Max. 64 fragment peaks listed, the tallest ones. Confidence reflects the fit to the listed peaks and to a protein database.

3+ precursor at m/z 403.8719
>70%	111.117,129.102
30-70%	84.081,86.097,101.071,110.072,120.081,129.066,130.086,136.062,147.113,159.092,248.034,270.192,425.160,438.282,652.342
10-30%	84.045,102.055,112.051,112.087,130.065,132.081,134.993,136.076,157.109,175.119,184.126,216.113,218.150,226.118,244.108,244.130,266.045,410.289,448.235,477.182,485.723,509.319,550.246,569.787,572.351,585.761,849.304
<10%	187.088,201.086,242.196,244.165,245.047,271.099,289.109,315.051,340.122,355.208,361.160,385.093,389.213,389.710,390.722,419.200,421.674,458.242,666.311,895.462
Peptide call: AGWDKPAEHAK [confident]
Modifications: none
Bonds covered: 8 of 10
Protein match: Zinc metalloprotease (CCNA_03619, A0A0H3CCN8)
Position in protein: 242-252
Species: Caulobacter vibrioides
Cleavage: one end was not made by the enzyme
Residues the ladder does not order: P6-E8
Fragment annotation:
| m/z | ion |
|---|---|
| 84.045 | immonium E-H2O |
| 84.081 | immonium K-NH3 |
| 101.071 | a2 |
| 102.055 | immonium E |
| 110.072 | immonium H |
| 129.066 | b2 |
| 129.102 | y1-H2O |
| 130.086 | y1-NH3 |
| 147.113 | y1 |
| 159.092 | immonium W |
| 218.150 | y2 |
| 355.208 | y3 |
| 390.722 | y7^2+ |
| 419.200 | b8-H2O^2+ |
| 448.235 | y8^2+ |
| 569.787 | y10^2+ |
| 652.342 | y6 |
| 895.462 | y8 |

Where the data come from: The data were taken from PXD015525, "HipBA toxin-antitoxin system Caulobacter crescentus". Origin (species): Caulobacter vibrioides NA1000. Experimental condition: strain: NA1000; material: cells; genotype: wild type; time: exponential phase; medium: PYE; extract: SCX fraction, IMAC phosphopeptide enrichment. Peptides were produced with trypsin as the protease. Instrument: Q Exactive, HCD.